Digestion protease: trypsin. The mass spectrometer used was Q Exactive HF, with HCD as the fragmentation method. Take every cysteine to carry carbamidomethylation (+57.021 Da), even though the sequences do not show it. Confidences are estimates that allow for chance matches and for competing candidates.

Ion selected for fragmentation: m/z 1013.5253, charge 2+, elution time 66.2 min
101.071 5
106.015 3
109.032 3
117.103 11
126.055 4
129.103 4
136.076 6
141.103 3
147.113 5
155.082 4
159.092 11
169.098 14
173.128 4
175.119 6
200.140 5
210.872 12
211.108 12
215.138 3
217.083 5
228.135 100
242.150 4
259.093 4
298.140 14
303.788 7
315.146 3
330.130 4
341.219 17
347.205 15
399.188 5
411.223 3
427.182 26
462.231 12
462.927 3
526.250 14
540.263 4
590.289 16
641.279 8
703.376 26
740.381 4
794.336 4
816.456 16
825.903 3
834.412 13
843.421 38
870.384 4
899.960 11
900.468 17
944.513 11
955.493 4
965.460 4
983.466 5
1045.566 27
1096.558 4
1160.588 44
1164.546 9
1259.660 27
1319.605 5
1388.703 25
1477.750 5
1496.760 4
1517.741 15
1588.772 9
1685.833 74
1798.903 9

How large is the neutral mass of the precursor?
2025.036 Da; that is (m/z − 1.00728) times 2.

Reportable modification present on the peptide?
No, nothing to report.

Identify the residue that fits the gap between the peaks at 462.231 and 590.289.
With a residue mass of 128.059, glutamine (Q) matches the gap of 128.058.

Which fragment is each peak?
y1 +R (175.119) | y3 +AT (347.205) | y4 +D (462.231) | y5 +Q (590.289) | y6 +L (703.376) | y7 +L (816.456) | y8 +Q (944.513) | y9 +T (1045.566) | y10 +D (1160.588) | y11 +V (1259.660) | y12 +E (1388.703) | y13 +E (1517.741) | y14 +A (1588.772) | y15 +P (1685.833) | y15^2+ (843.421) | y16 +L (1798.903) | y16^2+ (899.960) | b2 +VQ (228.135) | b3 +L (341.219) | y15-H2O^2+ (834.412) | b2-NH3 (211.108) | a2 (200.140) | int(PA-CO) (141.103) | int(PA) (169.098) | int(DT) (217.083) | int(QL) (242.150) | int(EE) (259.093) | int(PAE) (298.140) | int(AEE) (330.130) | int(LPAE) (411.223) | int(PAEE) (427.182) | int(PAEEV) (526.250) | int(PAEEVD) (641.279) | imm Q (101.071) | y16^2+ iso1 (900.468)

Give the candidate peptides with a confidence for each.
VQLPAEEVDTQLLQDATR
Confidence: 0.99
Runners-up: none close

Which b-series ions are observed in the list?
b2 and b3.